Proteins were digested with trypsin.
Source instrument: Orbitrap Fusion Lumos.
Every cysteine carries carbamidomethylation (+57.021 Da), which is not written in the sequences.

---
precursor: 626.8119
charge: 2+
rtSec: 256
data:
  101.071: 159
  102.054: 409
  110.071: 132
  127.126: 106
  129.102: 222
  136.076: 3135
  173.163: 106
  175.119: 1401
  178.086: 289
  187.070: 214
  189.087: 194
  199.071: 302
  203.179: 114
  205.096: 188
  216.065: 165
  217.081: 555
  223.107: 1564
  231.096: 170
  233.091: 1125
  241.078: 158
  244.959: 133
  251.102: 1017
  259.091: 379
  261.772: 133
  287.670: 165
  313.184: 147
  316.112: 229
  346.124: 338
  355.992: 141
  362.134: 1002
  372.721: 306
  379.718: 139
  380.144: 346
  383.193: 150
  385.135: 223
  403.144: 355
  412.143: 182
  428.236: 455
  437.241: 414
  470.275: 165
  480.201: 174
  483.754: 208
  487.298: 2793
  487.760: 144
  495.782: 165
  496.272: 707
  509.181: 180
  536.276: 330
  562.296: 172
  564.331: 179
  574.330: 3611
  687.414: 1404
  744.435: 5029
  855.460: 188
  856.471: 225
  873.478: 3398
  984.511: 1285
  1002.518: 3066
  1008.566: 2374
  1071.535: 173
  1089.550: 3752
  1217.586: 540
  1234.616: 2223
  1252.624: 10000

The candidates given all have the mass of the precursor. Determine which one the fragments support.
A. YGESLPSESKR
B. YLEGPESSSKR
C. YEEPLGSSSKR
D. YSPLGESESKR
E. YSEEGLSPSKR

(E)

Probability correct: 99%
Peaks accounted for: 175.119 (y1), 487.298 (y4), 574.330 (y5), 287.670 (y5(2+)), 687.414 (y6), 744.435 (y7), 372.721 (y7(2+)), 873.478 (y8), 437.241 (y8(2+)), 1002.518 (y9), 1089.550 (y10), 251.102 (b2), 380.144 (b3), 509.181 (b4), 470.275 (y4-17), 855.460 (y8-18), 428.236 (y8-18(2+)), 984.511 (y9-18), 1071.535 (y10-18), 536.276 (y10-18(2+)), 233.091 (b2-18), 362.134 (b3-18), 223.107 (a2), 187.070 (internal EG), 189.087 (internal SE-28), 199.071 (internal SE-18), 217.081 (internal SE), 231.096 (internal EE-28), 259.091 (internal EE), 313.184 (internal PSK), 316.112 (internal EEG), 346.124 (internal SEE), 403.144 (internal SEEG), 102.054 (imm E), 136.076 (imm Y)